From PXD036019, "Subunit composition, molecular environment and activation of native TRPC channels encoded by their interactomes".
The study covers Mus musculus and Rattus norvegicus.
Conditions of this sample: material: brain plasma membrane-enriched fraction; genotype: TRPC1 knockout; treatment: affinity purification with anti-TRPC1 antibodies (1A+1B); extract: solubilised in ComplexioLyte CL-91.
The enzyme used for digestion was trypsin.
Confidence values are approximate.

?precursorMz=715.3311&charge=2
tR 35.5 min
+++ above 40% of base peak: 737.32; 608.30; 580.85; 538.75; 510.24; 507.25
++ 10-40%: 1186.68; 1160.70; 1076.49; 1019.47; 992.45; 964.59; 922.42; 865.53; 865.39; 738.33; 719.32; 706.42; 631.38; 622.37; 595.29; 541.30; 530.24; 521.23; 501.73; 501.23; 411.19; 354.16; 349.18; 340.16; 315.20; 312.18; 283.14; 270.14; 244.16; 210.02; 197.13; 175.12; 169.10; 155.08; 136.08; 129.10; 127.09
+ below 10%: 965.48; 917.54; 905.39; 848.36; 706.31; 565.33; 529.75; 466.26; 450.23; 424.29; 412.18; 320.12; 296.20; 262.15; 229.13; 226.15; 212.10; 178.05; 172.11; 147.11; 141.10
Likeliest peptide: (pyro)-QELGPGQETGTSSR
Match probability: 0.99
Calculated mass: 1428.6481 Da
Cleavages seen: 11 of 13
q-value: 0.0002
Measured neutral mass: 1428.648 Da
Order taken from the database: Q1-E2, Q7-E8
Peak identities:
GP-CO internal 127.09
GP internal 155.08
y1 175.12
GPG internal 212.10
y2 262.15
PGQ internal 283.14
GPGQ internal 340.16
y3 349.18
b3 354.16
b4 411.19
PGQE internal 412.18
y4 450.23
y10-H2O^2+ 501.23
y10-NH3^2+ 501.73
y5 507.25
y10^2+ 510.24
y11-H2O^2+ 529.75
y11-NH3^2+ 530.24
y11^2+ 538.75
y12^2+ 595.29
y6 608.30
y7-H2O 719.32
y8-NH3 848.36
y8 865.39
b9-H2O 905.39
y9 922.42
y10 1019.47
y11 1076.49